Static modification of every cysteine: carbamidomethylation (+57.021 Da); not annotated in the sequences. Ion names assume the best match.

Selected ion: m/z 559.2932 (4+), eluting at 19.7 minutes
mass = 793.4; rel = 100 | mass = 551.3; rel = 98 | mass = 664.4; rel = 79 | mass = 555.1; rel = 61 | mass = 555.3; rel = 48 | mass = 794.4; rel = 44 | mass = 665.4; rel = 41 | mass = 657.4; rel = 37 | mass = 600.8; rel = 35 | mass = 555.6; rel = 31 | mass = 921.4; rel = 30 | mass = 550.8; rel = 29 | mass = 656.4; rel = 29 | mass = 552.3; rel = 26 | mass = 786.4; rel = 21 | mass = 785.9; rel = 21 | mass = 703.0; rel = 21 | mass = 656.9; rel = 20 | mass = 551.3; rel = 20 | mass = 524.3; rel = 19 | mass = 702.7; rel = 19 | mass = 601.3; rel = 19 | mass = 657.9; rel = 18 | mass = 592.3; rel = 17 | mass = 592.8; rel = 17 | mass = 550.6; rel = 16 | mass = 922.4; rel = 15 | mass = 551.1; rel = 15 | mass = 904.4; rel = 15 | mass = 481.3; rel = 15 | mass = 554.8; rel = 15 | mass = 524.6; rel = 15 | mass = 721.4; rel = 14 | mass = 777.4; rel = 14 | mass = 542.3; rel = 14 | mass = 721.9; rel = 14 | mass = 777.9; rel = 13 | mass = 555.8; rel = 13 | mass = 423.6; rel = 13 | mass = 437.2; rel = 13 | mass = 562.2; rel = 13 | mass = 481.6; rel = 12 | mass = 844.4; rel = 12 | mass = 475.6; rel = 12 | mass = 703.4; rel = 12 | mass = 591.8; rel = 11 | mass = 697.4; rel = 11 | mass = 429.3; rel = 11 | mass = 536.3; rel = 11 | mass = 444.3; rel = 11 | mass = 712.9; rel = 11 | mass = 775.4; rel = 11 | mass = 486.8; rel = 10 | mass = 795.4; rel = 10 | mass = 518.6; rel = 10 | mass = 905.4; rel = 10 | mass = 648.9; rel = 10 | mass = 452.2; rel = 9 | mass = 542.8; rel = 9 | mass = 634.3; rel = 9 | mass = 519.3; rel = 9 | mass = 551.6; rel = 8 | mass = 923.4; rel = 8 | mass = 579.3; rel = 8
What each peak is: 437.2 is y3, 486.8 is b8++, 536.3 is b9++, 551.3 is y4, 555.1 is parent-H2O++++, 600.8 is b10++, 601.3 is b5, 657.4 is b11++, 664.4 is y5, 665.4 is y5 13C, 697.4 is b6-H2O, 721.4 is b12++, 775.4 is y6-H2O, 785.9 is b13++, 793.4 is y6, 794.4 is y6 13C, 844.4 is b7, 904.4 is y7-NH3, 905.4 is y7-NH3 13C, 921.4 is y7, 922.4 is y7 13C
Assignment: KNTRTNEKVELQELNDRF
Assignment confidence: confident
Other contenders: none found
Modifications: none; Calculated monoisotopic mass: 2233.1451 Da; Precursor mass error: -0.6 ppm; Matched intensity: 50%; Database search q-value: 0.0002

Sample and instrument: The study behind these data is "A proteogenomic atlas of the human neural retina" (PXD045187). Taxon: Homo sapiens. Conditions of this sample: material: neural retina; clinical group: healthy (no visual impairment). enzyme=chymotrypsin. Recorded on timsTOF Pro 2. The fragment scans are low resolution (about ±0.5 m/z).